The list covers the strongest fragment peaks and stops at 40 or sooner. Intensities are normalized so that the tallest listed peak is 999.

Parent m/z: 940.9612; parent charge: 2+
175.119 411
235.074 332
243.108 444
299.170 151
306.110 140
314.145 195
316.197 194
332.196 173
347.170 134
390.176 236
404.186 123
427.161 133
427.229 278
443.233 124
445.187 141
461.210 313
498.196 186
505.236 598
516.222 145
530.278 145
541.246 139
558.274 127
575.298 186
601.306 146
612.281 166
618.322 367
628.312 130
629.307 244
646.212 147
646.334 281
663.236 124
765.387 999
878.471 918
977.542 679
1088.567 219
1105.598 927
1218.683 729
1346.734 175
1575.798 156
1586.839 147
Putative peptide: M[Oxidation]SADNQLQVIFITNDR (99%)
Formula: C79H129N23O28S
Theoretical neutral mass: 1879.9098 Da
Precursor mass error: -1.0 ppm
Share of listed intensity explained: 65%
Cleavages seen: 12 of 15
Residues the ladder does not order: M1-S2, D4-N5, N14-D15
Fragment assignments:
175.119 411 y1
235.074 332 b2
243.108 444 internal NQ
299.170 151 ?
306.110 140 b3
314.145 195 ?
316.197 194 ?
332.196 173 ?
347.170 134 ?
390.176 236 ?
404.186 123 y3
427.161 133 ?
427.229 278 ?
443.233 124 ?
445.187 141 ?
461.210 313 ?
498.196 186 ?
505.236 598 y4
516.222 145 ?
530.278 145 ?
541.246 139 ?
558.274 127 ?
575.298 186 ?
601.306 146 ?
612.281 166 ?
618.322 367 y5
628.312 130 ?
629.307 244 ?
646.212 147 b6-NH3
646.334 281 ?
663.236 124 b6
765.387 999 y6
878.471 918 y7
977.542 679 y8
1088.567 219 y9-NH3
1105.598 927 y9
1218.683 729 y10
1346.734 175 y11
1575.798 156 y13
1586.839 147 ?

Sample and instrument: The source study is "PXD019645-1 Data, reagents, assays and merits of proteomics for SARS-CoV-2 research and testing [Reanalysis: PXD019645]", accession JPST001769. Protein cleavage by trypsin. Recorded on Orbitrap Fusion Lumos.